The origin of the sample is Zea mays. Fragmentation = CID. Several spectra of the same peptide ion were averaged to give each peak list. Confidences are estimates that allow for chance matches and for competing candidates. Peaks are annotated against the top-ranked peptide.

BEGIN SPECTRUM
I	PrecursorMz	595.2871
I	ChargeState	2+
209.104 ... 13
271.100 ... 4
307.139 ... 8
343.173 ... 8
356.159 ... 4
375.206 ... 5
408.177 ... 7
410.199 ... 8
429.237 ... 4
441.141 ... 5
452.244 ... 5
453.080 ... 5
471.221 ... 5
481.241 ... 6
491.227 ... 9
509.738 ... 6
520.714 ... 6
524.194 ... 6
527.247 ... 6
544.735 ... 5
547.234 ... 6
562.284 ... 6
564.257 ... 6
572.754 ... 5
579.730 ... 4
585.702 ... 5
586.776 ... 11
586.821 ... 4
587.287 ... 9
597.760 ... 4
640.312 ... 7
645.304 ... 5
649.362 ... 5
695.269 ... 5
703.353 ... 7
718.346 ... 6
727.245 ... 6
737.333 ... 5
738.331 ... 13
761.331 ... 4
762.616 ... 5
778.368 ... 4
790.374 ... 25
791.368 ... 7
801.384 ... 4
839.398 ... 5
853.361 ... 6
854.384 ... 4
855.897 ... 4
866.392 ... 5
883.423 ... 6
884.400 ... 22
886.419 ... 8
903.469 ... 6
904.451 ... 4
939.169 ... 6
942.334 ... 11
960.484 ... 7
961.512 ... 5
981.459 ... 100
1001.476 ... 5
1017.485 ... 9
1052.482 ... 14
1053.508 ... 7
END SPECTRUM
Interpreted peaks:
* 307.14 = y2
* 408.18 = y3
* 737.33 = y6
* 884.40 = y7
* 981.46 = y8
* 491.23 = y8^2
* 1052.48 = y9
* 209.10 = b2
* 883.42 = b8
* 866.39 = y7-18
* 586.78 = precursor-17^2
* 429.24 = int APFL
* 587.29 = precursor-17^2+i
Best candidate: HAPFLSETC[Carbamidomethyl]K - near certain
Monoisotopic mass: 1188.5597 Da
Explained intensity: 40%
Backbone bonds with an ion: 6 of 9